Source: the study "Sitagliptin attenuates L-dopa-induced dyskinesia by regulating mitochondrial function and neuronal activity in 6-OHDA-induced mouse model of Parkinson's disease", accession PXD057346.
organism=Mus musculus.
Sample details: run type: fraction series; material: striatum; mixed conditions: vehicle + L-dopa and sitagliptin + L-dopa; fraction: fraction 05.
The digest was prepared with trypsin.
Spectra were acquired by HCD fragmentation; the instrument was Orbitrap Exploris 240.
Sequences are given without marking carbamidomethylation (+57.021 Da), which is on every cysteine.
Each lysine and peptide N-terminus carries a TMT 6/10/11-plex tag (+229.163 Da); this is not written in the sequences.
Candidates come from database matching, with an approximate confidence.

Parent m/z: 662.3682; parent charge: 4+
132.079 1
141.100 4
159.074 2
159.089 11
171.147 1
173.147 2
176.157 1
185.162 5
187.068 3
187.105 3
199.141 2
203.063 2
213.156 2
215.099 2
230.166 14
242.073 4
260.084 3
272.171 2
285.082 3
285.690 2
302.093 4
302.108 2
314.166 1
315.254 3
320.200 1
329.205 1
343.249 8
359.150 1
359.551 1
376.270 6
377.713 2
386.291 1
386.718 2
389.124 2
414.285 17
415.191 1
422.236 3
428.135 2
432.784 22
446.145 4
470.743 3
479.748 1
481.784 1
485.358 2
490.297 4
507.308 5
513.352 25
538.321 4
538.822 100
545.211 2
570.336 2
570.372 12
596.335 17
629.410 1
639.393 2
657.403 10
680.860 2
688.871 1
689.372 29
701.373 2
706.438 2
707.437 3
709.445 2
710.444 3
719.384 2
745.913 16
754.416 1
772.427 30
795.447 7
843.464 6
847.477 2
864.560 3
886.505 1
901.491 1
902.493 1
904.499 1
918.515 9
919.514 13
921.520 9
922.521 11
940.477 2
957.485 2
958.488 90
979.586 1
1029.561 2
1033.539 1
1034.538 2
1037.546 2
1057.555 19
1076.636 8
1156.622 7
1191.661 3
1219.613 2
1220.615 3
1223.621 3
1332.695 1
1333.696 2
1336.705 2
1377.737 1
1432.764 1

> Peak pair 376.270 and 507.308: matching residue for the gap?
A residue mass of 131.040, that of methionine (M), matches the observed gap of 131.038.

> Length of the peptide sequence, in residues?
Residue count: 18.

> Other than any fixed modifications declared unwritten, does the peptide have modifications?
No, nothing to report.

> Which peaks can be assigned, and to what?
376.27 [y1 +K] | 507.31 [y2 +M] | 864.56 [y3 +K] | 432.78 [y3++] | 979.59 [y4 +D] | 490.30 [y4++] | 1076.64 [y5 +P] | 538.82 [y5++] | 359.55 [y5+++] | 1191.66 [y6 +D] | 596.34 [y6++] | 1377.74 [y7 +W] | 689.37 [y7++] | 745.91 [y8++ +I] | 795.45 [y9++ +V] | 902.49 [y11++ +DV] | 343.25 [b1 +I] | 414.29 [b2 +A] | 513.35 [b3 +V] | 570.37 [b4 +G] | 657.40 [b5 +S] | 772.43 [b6 +D] | 843.46 [b7 +A] | 958.49 [b8 +D] | 1057.56 [b9 +V] | 1156.62 [b10 +V] | 481.78 [y4-NH3++] | 680.86 [y7-NH3++] | 639.39 [b5-H2O] | 754.42 [b6-H2O] | 940.48 [b8-H2O] | 315.25 [a1] | 386.29 [a2] | 485.36 [a3] | 629.41 [a5] | 1029.56 [a9] | 159.07 [internal-DA-CO] | 171.15 [internal-VV-CO] | 185.16 [internal-VI-CO] | 187.07 [internal-DA] | 187.11 [internal-DV-CO] | 199.14 [internal-VV] | 203.06 [internal-SD] | 213.16 [internal-VI] | 215.10 [internal-DV] | 242.07 [internal-GSD-H2O] | 260.08 [internal-GSD] | 302.09 [internal-DAD] | 302.11 [internal-WD] | 314.17 [internal-DVV] | 359.15 [internal-VGSD] | 389.12 [internal-SDAD] | 415.19 [internal-IWD] | 570.34 [internal-PDK] | 701.37 [internal-PDKM] | 159.09 [imm. W] | 230.17 [cleaved tag]

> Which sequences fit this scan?
IAVGSDADVVIWDPDKMK
Probability correct: 99%

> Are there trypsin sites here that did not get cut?
The enzyme failed to cut after K16, giving a count of 1.